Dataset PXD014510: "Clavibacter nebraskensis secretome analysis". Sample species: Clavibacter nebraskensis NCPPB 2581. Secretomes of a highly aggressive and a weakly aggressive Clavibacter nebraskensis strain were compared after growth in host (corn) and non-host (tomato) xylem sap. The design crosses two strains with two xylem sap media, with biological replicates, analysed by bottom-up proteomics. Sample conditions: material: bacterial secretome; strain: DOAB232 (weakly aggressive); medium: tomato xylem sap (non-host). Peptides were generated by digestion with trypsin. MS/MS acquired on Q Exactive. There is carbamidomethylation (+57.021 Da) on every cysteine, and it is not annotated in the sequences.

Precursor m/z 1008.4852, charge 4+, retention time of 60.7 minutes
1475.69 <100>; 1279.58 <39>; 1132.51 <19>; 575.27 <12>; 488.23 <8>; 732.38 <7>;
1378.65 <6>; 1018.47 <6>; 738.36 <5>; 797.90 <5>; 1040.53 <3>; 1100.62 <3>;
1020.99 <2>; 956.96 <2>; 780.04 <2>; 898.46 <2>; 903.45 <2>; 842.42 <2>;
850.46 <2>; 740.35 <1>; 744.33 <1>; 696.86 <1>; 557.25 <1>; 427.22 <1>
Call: FAPSLEGVAPVHIYEAM(ox)VTGPQNMPVFNDTNISPEDK, probability 45%; FAPSLEGVAPVHIYEAMVTGPQNM(ox)PVFNDTNISPEDK, probability 15%
Ion assignments for the first candidate: 427.22 -> int(PSLE); 488.23 -> y4; 557.25 -> y5-H2O; 575.27 -> y5; 732.38 -> b14-H2O^2+; 738.36 -> y13^2+; 903.45 -> y8; 1018.47 -> y9; 1132.51 -> y10; 1279.58 -> y11; 1378.65 -> y12; 1475.69 -> y13